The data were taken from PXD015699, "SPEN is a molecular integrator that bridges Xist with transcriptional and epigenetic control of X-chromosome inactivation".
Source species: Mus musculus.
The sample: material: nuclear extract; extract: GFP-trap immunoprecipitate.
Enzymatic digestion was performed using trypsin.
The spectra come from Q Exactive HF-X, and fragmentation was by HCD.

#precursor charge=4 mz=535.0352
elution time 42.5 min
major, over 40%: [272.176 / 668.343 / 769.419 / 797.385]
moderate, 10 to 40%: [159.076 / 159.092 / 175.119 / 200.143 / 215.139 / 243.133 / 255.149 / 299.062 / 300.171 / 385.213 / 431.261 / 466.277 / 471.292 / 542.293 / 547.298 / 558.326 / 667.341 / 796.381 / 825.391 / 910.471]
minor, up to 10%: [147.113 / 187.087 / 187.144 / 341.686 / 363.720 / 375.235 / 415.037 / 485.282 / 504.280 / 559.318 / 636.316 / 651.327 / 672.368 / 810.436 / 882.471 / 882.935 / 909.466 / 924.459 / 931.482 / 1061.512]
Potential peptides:
1) LRNYYDVHKELFQGVQK, high
Modified residues: none
Formula: C98H149N27O27
Calculated mass: 2136.1116 Da
Error: +0.0 ppm
Cleavages seen: 7 of 16
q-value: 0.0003
Peak annotations: b6 (825.391); y4 (431.261); y5-NH3 (542.293); b4 (547.298); y1 (147.113); y5 (559.318); b7 (924.459); b8 (1061.512); y8-NH3 (931.482)